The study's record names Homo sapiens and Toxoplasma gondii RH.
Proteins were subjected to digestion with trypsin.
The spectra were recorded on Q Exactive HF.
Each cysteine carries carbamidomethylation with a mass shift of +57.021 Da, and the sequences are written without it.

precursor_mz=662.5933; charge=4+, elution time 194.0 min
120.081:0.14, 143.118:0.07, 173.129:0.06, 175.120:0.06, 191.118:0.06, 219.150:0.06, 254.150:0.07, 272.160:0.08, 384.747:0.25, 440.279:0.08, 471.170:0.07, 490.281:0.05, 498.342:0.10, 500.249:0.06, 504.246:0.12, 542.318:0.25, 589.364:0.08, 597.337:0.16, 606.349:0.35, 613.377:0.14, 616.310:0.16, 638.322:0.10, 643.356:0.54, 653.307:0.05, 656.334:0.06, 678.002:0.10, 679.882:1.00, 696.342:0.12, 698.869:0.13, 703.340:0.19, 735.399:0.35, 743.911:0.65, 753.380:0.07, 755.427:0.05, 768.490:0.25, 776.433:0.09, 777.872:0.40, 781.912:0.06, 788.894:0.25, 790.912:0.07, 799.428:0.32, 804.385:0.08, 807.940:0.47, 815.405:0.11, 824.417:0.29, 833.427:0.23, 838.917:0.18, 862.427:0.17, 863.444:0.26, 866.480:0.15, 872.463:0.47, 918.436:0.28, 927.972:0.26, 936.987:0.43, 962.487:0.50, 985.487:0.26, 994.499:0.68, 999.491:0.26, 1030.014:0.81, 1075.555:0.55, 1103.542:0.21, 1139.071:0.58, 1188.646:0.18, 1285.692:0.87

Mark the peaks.
175.120,y1+
498.342,y4+
768.490,y6+
384.747,y6++
542.318,y9++
606.349,y10++
679.882,y11++
743.911,y12++
807.940,y13++
872.463,y14++
936.987,y15++
994.499,y16++
1030.014,y17++
1103.542,y18++
1139.071,y19++
272.160,b3+
866.480,y7-NH3+
597.337,y10-H2O++
735.399,y12-NH3++
799.428,y13-NH3++
927.972,y15-H2O++
985.487,y16-H2O++
254.150,b3-H2O+
143.118,a2+
120.081,F immonium

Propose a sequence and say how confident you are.
GITVAFADEEQQFQTVDNRPLLR
ID confidence: 99%